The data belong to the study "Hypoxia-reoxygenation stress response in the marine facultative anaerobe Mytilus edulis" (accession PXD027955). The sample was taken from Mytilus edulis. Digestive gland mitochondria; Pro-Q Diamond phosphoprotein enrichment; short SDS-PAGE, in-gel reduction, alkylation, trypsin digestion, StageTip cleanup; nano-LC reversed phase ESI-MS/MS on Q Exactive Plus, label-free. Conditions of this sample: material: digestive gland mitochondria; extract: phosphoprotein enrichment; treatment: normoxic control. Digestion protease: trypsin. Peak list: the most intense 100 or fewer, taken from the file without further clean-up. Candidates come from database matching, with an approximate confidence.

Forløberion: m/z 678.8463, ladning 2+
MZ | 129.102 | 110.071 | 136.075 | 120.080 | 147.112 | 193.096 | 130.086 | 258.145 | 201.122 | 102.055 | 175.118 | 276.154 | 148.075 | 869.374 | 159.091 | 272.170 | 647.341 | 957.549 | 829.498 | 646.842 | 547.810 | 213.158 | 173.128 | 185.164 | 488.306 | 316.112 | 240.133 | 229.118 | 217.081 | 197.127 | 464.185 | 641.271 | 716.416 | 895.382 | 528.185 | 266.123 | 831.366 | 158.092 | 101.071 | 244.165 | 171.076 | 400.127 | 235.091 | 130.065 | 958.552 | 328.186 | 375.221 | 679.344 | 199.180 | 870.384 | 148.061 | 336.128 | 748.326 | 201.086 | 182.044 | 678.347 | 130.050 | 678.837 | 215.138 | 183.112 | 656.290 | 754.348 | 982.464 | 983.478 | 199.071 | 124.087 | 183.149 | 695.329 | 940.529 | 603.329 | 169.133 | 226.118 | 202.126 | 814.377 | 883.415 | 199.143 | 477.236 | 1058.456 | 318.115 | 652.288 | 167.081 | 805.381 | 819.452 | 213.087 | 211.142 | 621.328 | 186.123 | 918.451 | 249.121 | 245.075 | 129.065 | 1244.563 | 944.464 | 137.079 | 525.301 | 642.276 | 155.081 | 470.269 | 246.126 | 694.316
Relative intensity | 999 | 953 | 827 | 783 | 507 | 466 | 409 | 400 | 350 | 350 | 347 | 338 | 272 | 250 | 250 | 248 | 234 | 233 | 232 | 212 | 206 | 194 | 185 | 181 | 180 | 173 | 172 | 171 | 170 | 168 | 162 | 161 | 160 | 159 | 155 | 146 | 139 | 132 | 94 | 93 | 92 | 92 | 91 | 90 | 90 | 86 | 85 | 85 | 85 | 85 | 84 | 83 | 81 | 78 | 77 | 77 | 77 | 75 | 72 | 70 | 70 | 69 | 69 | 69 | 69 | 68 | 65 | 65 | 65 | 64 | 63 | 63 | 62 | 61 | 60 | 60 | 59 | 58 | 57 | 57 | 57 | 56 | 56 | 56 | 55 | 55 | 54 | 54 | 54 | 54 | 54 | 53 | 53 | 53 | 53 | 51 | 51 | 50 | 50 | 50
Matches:
* DM[+15.9949]HQILDLVEK, near certain, 99%
Theoretical neutral mass: 1355.6755 Da
Precursor error: +1.9 ppm
Intensity explained: 47%
Peak annotations:
y1-H2O	129.102
Imm-H	110.071
y1	147.112
y1-NH3	130.086
y2-H2O	258.145
Imm-E	102.055
y2	276.154
b7	869.374
precursor-CH4SO++ 13C	647.341
y8	957.549
y7	829.498
precursor-CH4SO++	646.842
y9++	547.810
y4	488.306
b4-CH4SO	464.185
b5	641.271
y6	716.416
b4	528.185
Imm-Q	101.071
b3	400.127
y8 13C	958.552
int. DLV	328.186
y3	375.221
precursor++ 13C	679.344
b7 13C	870.384
b3-CH4SO	336.128
precursor++	678.837
b6	754.348
b8	982.464
b2-CH4SO	199.071
y8-NH3	940.529
y5	603.329
b7-CH4SO	805.381
y10++	621.328
b5 13C	642.276
y8-H2O++	470.269